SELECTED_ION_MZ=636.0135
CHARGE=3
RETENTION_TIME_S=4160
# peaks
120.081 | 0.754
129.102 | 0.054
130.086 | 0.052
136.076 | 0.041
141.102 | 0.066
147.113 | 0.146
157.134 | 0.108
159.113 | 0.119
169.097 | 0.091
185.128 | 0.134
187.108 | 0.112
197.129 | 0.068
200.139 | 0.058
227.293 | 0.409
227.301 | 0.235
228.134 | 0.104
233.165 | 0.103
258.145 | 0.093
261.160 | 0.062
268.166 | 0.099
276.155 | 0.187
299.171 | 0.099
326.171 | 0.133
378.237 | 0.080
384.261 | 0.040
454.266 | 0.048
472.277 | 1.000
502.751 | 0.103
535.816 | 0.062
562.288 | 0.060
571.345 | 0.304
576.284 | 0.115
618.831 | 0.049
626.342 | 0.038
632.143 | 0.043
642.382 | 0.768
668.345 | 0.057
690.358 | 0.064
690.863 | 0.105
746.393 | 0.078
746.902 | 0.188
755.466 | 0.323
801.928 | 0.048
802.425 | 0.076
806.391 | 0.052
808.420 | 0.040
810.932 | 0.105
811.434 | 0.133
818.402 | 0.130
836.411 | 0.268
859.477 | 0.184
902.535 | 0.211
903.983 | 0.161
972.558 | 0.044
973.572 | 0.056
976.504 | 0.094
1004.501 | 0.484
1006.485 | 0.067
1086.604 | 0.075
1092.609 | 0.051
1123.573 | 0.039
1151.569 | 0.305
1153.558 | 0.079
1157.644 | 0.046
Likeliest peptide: VSVQLEASPAFLAVPVEK + a sodium ion in place of a proton (+21.982 Da) (site open) - 0.90
Organism: Homo sapiens
Ions assigned: 120.081 immonium F, 129.102 y1-H2O, 130.086 y1-NH3, 147.113 y1, 157.134 internal LA-CO, 159.113 a2, 169.097 b2-H2O, 185.128 internal LA, 187.108 b2, 197.129 internal VP, 200.139 internal VQ-CO, 228.134 internal VQ, 233.165 internal FL-CO, 258.145 y2-H2O, 261.160 internal FL, 268.166 b3-H2O, 276.155 y2, 326.171 internal PVE, 378.237 y7²⁺, 454.266 y4-H2O, 472.277 y4, 535.816 y10²⁺, 571.345 y5, 642.382 y6, 690.358 y13²⁺, 690.863 y13²⁺ M+1, 746.902 y14²⁺, 755.466 y7, 801.928 y15-H2O²⁺, 802.425 y15-NH3²⁺, 808.420 a8, 810.932 y15²⁺, 811.434 y15²⁺ M+1, 818.402 b8-H2O, 836.411 b8, 902.535 y8, 903.983 y17²⁺, 973.572 y9, 976.504 a10, 1004.501 b10, 1123.573 a11, 1151.569 b11

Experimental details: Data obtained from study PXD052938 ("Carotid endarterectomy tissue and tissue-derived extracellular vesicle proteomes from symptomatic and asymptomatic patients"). The sample originates from Homo sapiens. The sample was digested using trypsin. The measurements used Orbitrap Exploris 480 as the mass spectrometer and HCD for fragmentation.